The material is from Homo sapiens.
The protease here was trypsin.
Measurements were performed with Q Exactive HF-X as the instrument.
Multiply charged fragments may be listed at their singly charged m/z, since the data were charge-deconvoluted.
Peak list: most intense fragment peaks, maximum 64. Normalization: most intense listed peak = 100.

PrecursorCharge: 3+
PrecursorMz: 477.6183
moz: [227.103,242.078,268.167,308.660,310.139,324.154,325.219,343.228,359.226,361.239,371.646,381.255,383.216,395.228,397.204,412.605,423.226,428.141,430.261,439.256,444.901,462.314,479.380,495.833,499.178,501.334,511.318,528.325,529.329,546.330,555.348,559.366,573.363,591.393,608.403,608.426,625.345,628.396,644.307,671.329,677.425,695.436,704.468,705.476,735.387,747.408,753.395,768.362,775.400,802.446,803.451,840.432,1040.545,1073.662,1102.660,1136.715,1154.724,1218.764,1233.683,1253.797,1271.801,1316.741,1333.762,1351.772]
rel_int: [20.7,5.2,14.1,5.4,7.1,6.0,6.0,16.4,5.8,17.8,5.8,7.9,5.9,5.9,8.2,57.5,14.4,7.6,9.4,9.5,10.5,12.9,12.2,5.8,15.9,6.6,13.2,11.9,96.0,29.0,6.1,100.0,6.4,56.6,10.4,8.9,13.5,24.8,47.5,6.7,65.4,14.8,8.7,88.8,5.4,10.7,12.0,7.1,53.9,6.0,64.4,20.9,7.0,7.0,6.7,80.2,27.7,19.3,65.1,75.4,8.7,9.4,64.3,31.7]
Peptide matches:
* K[Label:2H(4)]EVPAVPET[Phospho]LK[Label:2H(4)]K[Label:2H(4)] (strong)
Modifications: a SILAC label on K1, phosphorylation on T9, a SILAC label on K11 and a SILAC label on K12
Formula: C61H96[2H]12N15O21P
Monoisotopic mass: 1429.8335 Da
Precursor error: -0.3 ppm
Backbone bonds with an ion: 3 of 11
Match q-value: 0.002
Source protein: Large ribosomal subunit protein uL30 (RPL7, P18124)
Protein positions: 9-20
Residues whose order the peaks leave open: K1-V3, P4-A5, P7-K12
What each peak is:
803.451 y6
361.239 b3
529.329 b5
628.396 b6
479.380 y4-H3PO4
559.366 y4-H2O
608.426 y5-H3PO4
705.476 y6-H3PO4
343.228 b3-H2O
511.318 b5-H2O
501.334 a5
268.167 VPA internal
397.204 EVPA internal